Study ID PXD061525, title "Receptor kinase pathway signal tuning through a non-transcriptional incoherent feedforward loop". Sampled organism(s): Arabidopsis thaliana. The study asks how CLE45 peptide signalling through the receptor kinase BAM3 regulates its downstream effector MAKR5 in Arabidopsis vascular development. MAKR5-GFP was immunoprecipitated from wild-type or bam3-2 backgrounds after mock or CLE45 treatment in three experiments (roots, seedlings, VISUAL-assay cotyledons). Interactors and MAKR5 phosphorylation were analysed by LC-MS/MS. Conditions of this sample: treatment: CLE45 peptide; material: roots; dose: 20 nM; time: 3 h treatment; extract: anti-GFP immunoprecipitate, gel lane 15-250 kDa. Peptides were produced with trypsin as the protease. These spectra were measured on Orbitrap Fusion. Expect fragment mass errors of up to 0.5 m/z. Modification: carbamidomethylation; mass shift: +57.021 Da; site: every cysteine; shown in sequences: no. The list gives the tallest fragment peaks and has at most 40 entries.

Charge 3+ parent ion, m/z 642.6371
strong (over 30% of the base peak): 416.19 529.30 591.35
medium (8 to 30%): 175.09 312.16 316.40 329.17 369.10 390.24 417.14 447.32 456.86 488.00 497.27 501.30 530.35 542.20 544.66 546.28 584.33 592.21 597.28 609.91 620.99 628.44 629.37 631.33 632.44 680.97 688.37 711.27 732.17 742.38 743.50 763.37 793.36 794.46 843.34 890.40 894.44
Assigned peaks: {"y1": 175.09, "y3": 329.17, "y4": 416.19, "y5": 529.30, "y6": 628.44, "y7": 742.38, "y8": 843.34, "b10++": 542.20, "y3-NH3": 312.16, "y9-H2O++": 456.86, "y4 isotope": 417.14, "y5 isotope": 530.35, "y7 isotope": 743.50}
Possible identities: {"EGVTLM[+15.9949]M[+15.9949]SDSTNVLSPGR": "90%"}
Modified residues: oxidation on M6 and oxidation on M7 | Formula: C77H132N22O31S2 | Error: +1.3 ppm | Matched intensity: 49% | Bonds covered: 7 of 17 | Observed mass: 1924.889 Da